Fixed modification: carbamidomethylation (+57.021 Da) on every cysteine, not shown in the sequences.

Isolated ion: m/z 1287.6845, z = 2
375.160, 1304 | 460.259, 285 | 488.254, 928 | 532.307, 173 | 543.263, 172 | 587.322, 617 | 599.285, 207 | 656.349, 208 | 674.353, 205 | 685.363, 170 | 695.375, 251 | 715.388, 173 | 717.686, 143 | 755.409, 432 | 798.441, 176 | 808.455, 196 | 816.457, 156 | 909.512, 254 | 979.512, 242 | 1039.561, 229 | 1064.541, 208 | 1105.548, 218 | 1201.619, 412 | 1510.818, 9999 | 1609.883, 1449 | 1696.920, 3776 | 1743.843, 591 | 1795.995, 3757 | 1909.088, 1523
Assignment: YQPNYIVSVPLVYETLYSGIQK 0.90
Modifications: none; Elemental formula: C122H184N26O35; Precursor mass error: +4.9 ppm; Matched intensity: 83%; Backbone bonds with an ion: 10 of 21
Peak assignments:
532.307,y5
695.375,y6
808.455,y7
909.512,y8
1201.619,y10
1510.818,y13
1609.883,y14
1696.920,y15
1795.995,y16
1909.088,y17
1064.541,b9
488.254,internal-PNYI
587.322,internal-PNYIV
674.353,internal-PNYIVS

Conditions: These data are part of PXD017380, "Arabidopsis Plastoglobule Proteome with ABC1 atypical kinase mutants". The sample is from Arabidopsis thaliana. Sample details: strain: Col-0; time: 2.5 weeks growth; medium: soil, 16 hour photoperiod. Enzymatic digestion was performed using trypsin. What were the spectra measured on? Q Exactive.